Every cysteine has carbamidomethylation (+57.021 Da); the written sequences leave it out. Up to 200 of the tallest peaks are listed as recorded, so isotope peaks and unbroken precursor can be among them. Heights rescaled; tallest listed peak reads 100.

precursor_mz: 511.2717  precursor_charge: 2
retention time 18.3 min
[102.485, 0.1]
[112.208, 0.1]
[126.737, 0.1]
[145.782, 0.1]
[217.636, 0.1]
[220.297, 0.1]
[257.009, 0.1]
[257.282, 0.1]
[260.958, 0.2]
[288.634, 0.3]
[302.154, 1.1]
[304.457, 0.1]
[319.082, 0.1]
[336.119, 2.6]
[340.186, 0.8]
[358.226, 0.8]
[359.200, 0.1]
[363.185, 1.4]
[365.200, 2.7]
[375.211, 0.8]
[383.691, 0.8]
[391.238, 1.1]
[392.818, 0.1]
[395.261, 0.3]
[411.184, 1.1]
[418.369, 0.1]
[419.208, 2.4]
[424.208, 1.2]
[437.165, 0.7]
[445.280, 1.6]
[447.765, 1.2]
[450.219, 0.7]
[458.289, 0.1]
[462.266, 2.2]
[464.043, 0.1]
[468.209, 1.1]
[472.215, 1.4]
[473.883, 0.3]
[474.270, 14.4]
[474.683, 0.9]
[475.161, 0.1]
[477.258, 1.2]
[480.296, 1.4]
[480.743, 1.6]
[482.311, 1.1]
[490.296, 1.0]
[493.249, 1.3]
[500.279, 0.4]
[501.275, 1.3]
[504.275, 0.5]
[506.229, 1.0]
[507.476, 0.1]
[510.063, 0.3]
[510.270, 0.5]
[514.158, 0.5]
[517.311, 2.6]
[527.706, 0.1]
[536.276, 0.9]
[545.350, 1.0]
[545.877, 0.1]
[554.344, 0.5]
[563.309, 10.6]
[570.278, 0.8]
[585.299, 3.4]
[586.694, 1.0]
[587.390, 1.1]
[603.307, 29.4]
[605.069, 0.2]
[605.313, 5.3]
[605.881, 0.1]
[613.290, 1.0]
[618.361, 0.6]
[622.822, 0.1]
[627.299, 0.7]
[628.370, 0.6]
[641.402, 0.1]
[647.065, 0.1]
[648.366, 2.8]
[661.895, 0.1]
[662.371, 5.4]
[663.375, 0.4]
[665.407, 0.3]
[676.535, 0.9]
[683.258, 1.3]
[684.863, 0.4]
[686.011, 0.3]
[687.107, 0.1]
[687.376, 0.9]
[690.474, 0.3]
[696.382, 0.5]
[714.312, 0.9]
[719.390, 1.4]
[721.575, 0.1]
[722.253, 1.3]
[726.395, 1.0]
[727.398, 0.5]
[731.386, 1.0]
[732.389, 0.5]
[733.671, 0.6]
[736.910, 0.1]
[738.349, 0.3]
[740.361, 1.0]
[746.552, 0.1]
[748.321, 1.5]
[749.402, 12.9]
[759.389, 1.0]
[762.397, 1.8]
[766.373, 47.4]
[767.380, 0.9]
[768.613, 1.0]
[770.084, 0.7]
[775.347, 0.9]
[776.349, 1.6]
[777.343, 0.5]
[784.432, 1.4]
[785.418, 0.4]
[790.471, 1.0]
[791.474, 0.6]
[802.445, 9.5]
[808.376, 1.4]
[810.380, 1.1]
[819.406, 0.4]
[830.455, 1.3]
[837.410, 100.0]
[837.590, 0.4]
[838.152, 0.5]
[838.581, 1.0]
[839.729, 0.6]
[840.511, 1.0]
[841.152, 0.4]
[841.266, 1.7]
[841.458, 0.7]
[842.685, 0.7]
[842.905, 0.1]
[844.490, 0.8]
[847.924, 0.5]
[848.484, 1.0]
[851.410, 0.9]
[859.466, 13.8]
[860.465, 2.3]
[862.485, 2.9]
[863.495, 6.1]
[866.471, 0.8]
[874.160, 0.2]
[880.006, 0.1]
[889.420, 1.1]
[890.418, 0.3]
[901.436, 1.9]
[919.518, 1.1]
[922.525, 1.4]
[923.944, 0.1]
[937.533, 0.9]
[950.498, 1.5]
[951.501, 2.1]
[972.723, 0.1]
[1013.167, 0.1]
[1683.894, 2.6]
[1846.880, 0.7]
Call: ALAYEGLER
Reliability: 0.98
Mods: none; Monoisotopic mass: 1020.5240 Da; Precursor error: +4.7 ppm; Cleavages seen: 5 of 8; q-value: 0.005; Residues whose order the peaks leave open: G6-R9
Peaks accounted for: 474.270 y4, 603.307 y5, 302.154 y5 2+, 766.373 y6, 383.691 y6 2+, 837.410 y7, 419.208 y7 2+, 950.498 y8, 585.299 y5-H2O, 819.406 y7-H2O, 767.380 y6 isotope
Likely also present: TGLSVLSSEK/2 at m/z 510.78, with 363.185 y3, 450.219 y4, 662.371 y6, 749.402 y7, 862.485 y8

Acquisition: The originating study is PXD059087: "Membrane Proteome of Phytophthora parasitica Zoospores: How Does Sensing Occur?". Taxonomy: Phytophthora nicotianae. Experimental condition: material: zoospore cell body membrane fraction; time: zoospore stage; medium: V8 liquid medium, then 2% water agar for 7 days, zoospores released in water; extract: membrane-enriched (Mem-PER), SDS-PAGE gel band in-gel tryptic digest. Proteolysis was carried out with trypsin. Mass spectrometer used: timsTOF Pro.